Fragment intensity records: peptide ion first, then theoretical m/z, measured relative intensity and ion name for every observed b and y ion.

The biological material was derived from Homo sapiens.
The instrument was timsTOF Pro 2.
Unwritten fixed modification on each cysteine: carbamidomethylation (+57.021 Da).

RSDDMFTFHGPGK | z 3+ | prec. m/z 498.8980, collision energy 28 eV
mz:301.187 int:22 [y3]
mz:358.208 int:82 [y4]
mz:359.167 int:7 [b3]
mz:427.179 int:25 [b7++]
mz:445.730 int:16 [y8++]
mz:474.194 int:100 [b4]
mz:495.267 int:38 [y5]
mz:569.243 int:35 [b9++]
mz:597.753 int:18 [b10++]
mz:605.235 int:83 [b5]
mz:642.336 int:7 [y6]
mz:743.383 int:21 [y7]
mz:752.303 int:8 [b6]
mz:853.351 int:7 [b7]
mz:890.452 int:19 [y8]
mz:1000.419 int:16 [b8]
mz:1021.492 int:14 [y9]
mz:1194.500 int:7 [b10]

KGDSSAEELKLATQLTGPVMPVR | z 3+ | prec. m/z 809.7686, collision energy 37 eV
mz:274.187 int:28 [y2]
mz:301.151 int:19 [b3]
mz:371.240 int:68 [y3]
mz:388.183 int:10 [b4]
mz:402.672 int:77 [b8++]
mz:428.739 int:30 [y8++]
mz:475.215 int:38 [b5]
mz:502.281 int:21 [y4]
mz:546.252 int:39 [b6]
mz:579.804 int:10 [b11++]
mz:601.349 int:9 [y5]
mz:615.322 int:100 [b12++]
mz:665.846 int:57 [b13++]
mz:675.294 int:51 [b7]
mz:698.402 int:21 [y6]
mz:729.875 int:53 [b14++]
mz:755.423 int:60 [y7]
mz:786.417 int:65 [b15++]
mz:804.337 int:61 [b8]
mz:812.484 int:47 [y15++]
mz:836.941 int:29 [b16++]
mz:856.471 int:56 [y8]
mz:865.452 int:25 [b17++]
mz:917.421 int:20 [b9]
mz:963.513 int:49 [b19++]
mz:969.555 int:95 [y9]
mz:1020.562 int:9 [y19++]
mz:1029.033 int:27 [b20++]
mz:1045.516 int:31 [b10]
mz:1077.559 int:9 [b21++]
mz:1097.614 int:36 [y10]
mz:1121.591 int:27 [y21++]
mz:1150.102 int:9 [y22++]
mz:1158.600 int:11 [b11]
mz:1198.661 int:41 [y11]
mz:1269.698 int:10 [y12]
mz:1330.685 int:19 [b13]
mz:1382.782 int:10 [y13]
mz:1510.877 int:22 [y14]

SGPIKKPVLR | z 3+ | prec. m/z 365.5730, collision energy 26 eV
mz:242.666 int:77 [y4++]
mz:288.203 int:44 [y2]
mz:306.713 int:60 [y5++]
mz:387.271 int:55 [y3]
mz:484.324 int:100 [y4]
mz:612.419 int:15 [y5]
mz:740.514 int:30 [y6]
mz:853.598 int:30 [y7]

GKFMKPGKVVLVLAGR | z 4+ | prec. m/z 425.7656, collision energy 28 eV
mz:303.178 int:77 [y3]
mz:416.262 int:83 [y4]
mz:464.233 int:37 [b4]
mz:515.330 int:42 [y5]
mz:536.820 int:78 [b10++]
mz:592.328 int:100 [b5]
mz:826.551 int:58 [y8]

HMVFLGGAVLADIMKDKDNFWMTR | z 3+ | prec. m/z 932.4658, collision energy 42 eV
mz:269.107 int:100 [b2]
mz:368.175 int:20 [b3]
mz:407.207 int:69 [y3]
mz:513.284 int:44 [b10++]
mz:515.244 int:10 [b4]
mz:593.286 int:10 [y4]
mz:628.328 int:50 [b5]
mz:662.858 int:10 [b13++]
mz:685.349 int:9 [b6]
mz:792.887 int:21 [y12++]
mz:850.400 int:44 [y13++]
mz:854.398 int:33 [y6]
mz:912.476 int:42 [b9]
mz:971.500 int:62 [b18++]
mz:1028.521 int:19 [b19++]
mz:1056.024 int:19 [y18++]
mz:1084.535 int:40 [y19++]
mz:1096.597 int:35 [b11]
mz:1097.520 int:36 [y8]
mz:1141.077 int:43 [y20++]
mz:1212.547 int:38 [y9]
mz:1214.611 int:44 [y21++]
mz:1264.145 int:46 [y22++]
mz:1311.139 int:43 [b23++]

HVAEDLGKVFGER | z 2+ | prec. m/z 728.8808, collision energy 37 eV
mz:237.135 int:78 [b2]
mz:308.172 int:26 [b3]
mz:437.214 int:50 [b4]
mz:508.251 int:55 [y4]
mz:552.241 int:85 [b5]
mz:607.320 int:13 [y5]
mz:665.325 int:45 [b6]
mz:722.347 int:53 [b7]
mz:792.436 int:88 [y7]
mz:905.520 int:29 [y8]
mz:949.510 int:33 [b9]
mz:1020.547 int:74 [y9]
mz:1149.590 int:51 [y10]
mz:1220.627 int:100 [y11]
mz:1282.643 int:51 [b12]
mz:1319.695 int:52 [y12]

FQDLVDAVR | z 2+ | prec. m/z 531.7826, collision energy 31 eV
mz:276.134 int:42 [b2]
mz:345.224 int:72 [y3]
mz:391.161 int:65 [b3]
mz:460.251 int:41 [y4]
mz:504.245 int:25 [b4]
mz:559.320 int:66 [y5]
mz:672.404 int:36 [y6]
mz:787.431 int:100 [y7]
mz:915.489 int:27 [y8]

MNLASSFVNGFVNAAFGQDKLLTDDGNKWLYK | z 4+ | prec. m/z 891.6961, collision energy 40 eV
mz:246.091 int:100 [b2]
mz:310.176 int:35 [y2]
mz:359.175 int:47 [b3]
mz:423.260 int:95 [y3]
mz:517.244 int:85 [b5]
mz:609.340 int:38 [y4]
mz:676.846 int:91 [y11++]
mz:947.489 int:55 [y16++]
mz:1056.542 int:32 [y18++]
mz:1149.082 int:67 [y20++]
mz:1168.546 int:17 [b11]
mz:1213.612 int:36 [b23++]
mz:1239.600 int:64 [y10]
mz:1357.682 int:15 [y24++]

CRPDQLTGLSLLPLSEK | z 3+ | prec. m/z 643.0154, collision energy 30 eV
mz:363.187 int:34 [y3]
mz:436.208 int:35 [b7++]
mz:521.261 int:8 [b9++]
mz:529.219 int:9 [b4]
mz:564.777 int:53 [b10++]
mz:573.324 int:65 [y5]
mz:657.277 int:100 [b5]
mz:686.408 int:48 [y6]
mz:770.361 int:19 [b6]
mz:799.492 int:18 [y7]
mz:871.409 int:26 [b7]
mz:886.524 int:27 [y8]
mz:928.431 int:15 [b8]
mz:999.608 int:15 [y9]
mz:1041.515 int:7 [b9]
mz:1056.630 int:15 [y10]
mz:1128.547 int:14 [b10]
mz:1157.678 int:31 [y11]
mz:1241.631 int:23 [b11]

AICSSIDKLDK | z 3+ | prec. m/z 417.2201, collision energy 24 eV
mz:262.140 int:45 [y2]
mz:366.219 int:73 [y6++]
mz:375.224 int:55 [y3]
mz:409.735 int:100 [y7++]
mz:453.251 int:65 [y8++]
mz:503.319 int:42 [y4]
mz:533.266 int:38 [y9++]
mz:589.808 int:33 [y10++]
mz:618.346 int:32 [y5]
mz:731.430 int:36 [y6]
mz:818.462 int:82 [y7]
mz:905.494 int:44 [y8]

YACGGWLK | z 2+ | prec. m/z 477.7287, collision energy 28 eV
mz:260.197 int:36 [y2]
mz:395.138 int:31 [b3]
mz:446.276 int:14 [y3]
mz:503.298 int:35 [y4]
mz:560.319 int:39 [y5]
mz:720.350 int:34 [y6]
mz:791.387 int:100 [y7]